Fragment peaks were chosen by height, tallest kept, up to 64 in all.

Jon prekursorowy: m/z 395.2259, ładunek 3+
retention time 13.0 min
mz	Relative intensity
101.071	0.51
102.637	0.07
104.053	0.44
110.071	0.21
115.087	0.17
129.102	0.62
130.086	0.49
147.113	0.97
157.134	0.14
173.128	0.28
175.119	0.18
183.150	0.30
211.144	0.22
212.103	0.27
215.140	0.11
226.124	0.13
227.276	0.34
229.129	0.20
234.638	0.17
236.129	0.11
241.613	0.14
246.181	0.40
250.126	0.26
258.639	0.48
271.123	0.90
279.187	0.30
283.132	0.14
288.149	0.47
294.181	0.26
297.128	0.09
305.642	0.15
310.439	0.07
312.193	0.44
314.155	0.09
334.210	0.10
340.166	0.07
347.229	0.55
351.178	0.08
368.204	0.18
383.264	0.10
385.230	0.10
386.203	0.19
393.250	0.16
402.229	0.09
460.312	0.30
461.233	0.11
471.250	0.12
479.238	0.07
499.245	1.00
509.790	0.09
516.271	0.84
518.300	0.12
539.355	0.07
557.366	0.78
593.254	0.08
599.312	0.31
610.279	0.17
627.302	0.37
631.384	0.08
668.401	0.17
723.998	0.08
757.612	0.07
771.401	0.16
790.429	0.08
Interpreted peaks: 101.071 immonium Q | 104.053 immonium M | 129.102 y1-H2O | 130.086 y1-NH3 | 147.113 y1 | 183.150 int PL-CO | 211.144 int PL | 212.103 int PN | 215.140 int LT | 241.613 b4-NH3^2 | 246.181 y2 | 250.126 b4^2 | 271.123 b2-NH3 | 279.187 y5^2 | 288.149 b2 | 294.181 int PLT-H2O | 305.642 b5-NH3^2 | 312.193 int PLT | 314.155 b5^2 | 334.210 y6-H2O^2 | 347.229 y3 | 368.204 int RPN | 460.312 y4 | 461.233 b8-NH3^2 | 471.250 a4 | 499.245 b4 | 518.300 y9-NH3^2 | 539.355 y5-H2O | 557.366 y5 | 599.312 a5 | 610.279 b5-NH3 | 627.302 b5 | 668.401 y6-NH3
Assignment: MRPNQPLTVK [very strong, 99%]
Modified residues: none
Elemental formula: C51H90N16O14S
Error: +1.3 ppm
Matched intensity: 70%
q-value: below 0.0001
Precursor neutral mass: 1182.656 Da
Order not fixed by the main ion series: M1-R2, P3-N4

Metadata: Cleavage enzyme: trypsin. Fragmentation: HCD.